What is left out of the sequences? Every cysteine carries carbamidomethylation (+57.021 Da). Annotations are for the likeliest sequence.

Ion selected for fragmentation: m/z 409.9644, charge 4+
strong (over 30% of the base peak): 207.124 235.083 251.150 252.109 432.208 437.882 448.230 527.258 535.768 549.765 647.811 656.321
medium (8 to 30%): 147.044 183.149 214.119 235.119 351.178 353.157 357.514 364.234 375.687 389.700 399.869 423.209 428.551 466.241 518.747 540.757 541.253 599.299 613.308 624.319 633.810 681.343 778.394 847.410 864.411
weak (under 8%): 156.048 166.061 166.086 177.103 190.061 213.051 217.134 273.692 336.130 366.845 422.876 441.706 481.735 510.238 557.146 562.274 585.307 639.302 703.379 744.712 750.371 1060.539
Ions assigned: 252.109: b2 +NH | 353.157: b3 +T | 466.241: b4 +L | 613.308: b5 +F | 750.371: b6 +H | 375.687: b6(2+) | 864.411: b7 +N | 549.765: b9(2+) +PH | 366.845: b9(3+) | 599.299: b10(2+) +V | 399.869: b10(3+) | 656.321: b11(2+) +N | 437.882: b11(3+) | 235.083: b2-NH3 | 336.130: b3-NH3 | 448.230: b4-H2O | 540.757: b9-H2O(2+) | 541.253: b9-NH3(2+) | 647.811: b11-NH3(2+) | 207.124: int. PH-CO | 214.119: int. VN | 235.119: int. PH | 351.178: int. HVN
Best candidate: NHTLFHNPHVNPLP
Conf.: 0.99
Mods: none; Elemental formula: C75H109N23O19; Calculated monoisotopic mass: 1635.8270 Da; Error: +0.9 ppm; Order not shown by the fragments: N1-H2, P8-H9, P12-P14

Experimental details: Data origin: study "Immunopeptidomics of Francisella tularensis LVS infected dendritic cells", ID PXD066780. Measurement was carried out with no protease digestion. Mass spectrometer used: Q Exactive.